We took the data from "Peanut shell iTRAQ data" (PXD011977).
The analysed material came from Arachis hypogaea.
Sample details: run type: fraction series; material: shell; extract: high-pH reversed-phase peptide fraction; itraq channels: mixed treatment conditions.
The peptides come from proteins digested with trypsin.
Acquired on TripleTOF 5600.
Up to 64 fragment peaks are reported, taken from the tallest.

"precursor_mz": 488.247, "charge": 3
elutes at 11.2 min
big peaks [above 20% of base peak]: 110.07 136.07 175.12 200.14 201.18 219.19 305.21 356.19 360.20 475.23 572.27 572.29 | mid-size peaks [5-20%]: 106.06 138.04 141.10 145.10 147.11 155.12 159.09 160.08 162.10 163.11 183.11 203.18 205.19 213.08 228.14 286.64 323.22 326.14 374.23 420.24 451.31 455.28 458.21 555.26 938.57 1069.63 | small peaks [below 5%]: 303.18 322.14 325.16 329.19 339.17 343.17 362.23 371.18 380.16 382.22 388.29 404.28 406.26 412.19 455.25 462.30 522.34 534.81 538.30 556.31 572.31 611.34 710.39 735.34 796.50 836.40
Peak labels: 175.12 = y1, 303.18 = y2, 360.20 = y3, 475.23 = y4, 572.27 = y5, 286.64 = y5^2, 735.34 = y6, 836.40 = y7, 228.14 = b2, 356.19 = b3, 455.25 = b4, 556.31 = b5, 343.17 = y3-NH3, 555.26 = y5-NH3, 339.17 = b3-NH3, 538.30 = b5-H2O, 710.39 = b7-H2O, 200.14 = a2, 136.07 = imm Y
Peptide matches:
#1 NLQVTATYPDGQR [confident]
Mods: none; Elemental formula: C62H99N19O22; Calculated mass: 1461.7212 Da; Matched intensity: 45%; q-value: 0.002; Precursor neutral mass: 1461.719 Da; Residues whose order the peaks leave open: N1-L2